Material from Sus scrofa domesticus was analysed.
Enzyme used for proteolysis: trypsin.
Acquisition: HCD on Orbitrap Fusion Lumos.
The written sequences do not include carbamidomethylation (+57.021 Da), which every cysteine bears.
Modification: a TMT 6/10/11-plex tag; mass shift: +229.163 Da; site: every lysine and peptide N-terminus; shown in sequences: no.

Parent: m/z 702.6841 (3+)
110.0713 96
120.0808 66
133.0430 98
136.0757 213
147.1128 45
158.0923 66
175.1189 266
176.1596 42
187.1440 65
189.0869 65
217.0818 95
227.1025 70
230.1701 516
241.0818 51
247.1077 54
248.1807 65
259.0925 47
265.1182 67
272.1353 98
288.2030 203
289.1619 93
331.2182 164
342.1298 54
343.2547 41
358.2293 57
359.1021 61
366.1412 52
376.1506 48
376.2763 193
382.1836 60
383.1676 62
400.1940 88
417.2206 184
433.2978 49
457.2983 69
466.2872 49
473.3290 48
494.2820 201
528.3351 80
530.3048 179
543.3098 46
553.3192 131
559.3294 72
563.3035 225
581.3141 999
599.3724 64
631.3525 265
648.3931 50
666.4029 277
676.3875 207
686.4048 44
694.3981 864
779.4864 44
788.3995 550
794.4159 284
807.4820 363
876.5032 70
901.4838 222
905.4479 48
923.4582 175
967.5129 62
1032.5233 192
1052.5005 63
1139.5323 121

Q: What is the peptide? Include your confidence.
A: {"TYSILCSEEYTIQNR": "99%"}

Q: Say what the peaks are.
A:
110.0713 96 unknown
120.0808 66 unknown
133.0430 98 imm. C(cam)
136.0757 213 imm. Y
147.1128 45 unknown
158.0923 66 y1-NH3
175.1189 266 y1
176.1596 42 unknown
187.1440 65 unknown
189.0869 65 SE-CO internal
217.0818 95 SE internal
227.1025 70 unknown
230.1701 516 tag ion
241.0818 51 EE-H2O internal
247.1077 54 YT-H2O internal
248.1807 65 unknown
259.0925 47 EE internal
265.1182 67 YT internal
272.1353 98 y2-NH3
288.2030 203 unknown
289.1619 93 y2
331.2182 164 b1
342.1298 54 unknown
343.2547 41 unknown
358.2293 57 unknown
359.1021 61 unknown
366.1412 52 unknown
376.1506 48 unknown
376.2763 193 unknown
382.1836 60 unknown
383.1676 62 unknown
400.1940 88 y3-NH3
417.2206 184 y3
433.2978 49 unknown
457.2983 69 unknown
466.2872 49 a2
473.3290 48 unknown
494.2820 201 b2
528.3351 80 unknown
530.3048 179 y4
543.3098 46 unknown
553.3192 131 a3
559.3294 72 unknown
563.3035 225 b3-H2O
581.3141 999 b3
599.3724 64 unknown
631.3525 265 y5
648.3931 50 unknown
666.4029 277 a4
676.3875 207 b4-H2O
686.4048 44 unknown
694.3981 864 b4
779.4864 44 a5
788.3995 550 unknown
794.4159 284 y6
807.4820 363 b5
876.5032 70 unknown
901.4838 222 unknown
905.4479 48 y7-H2O
923.4582 175 y7
967.5129 62 b6
1032.5233 192 unknown
1052.5005 63 y8
1139.5323 121 y9

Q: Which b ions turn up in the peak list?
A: b1, b2, b3, b4, b5 and b6.

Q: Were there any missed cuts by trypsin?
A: No, none.

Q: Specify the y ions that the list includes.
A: y1, y2, y3, y4, y5, y6, y7, y8 and y9.

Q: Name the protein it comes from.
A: Cohesin subunit SA (STAG1, A0A8D1R9M5), residues 687 to 701 (not unique: other genes encoding it, 4).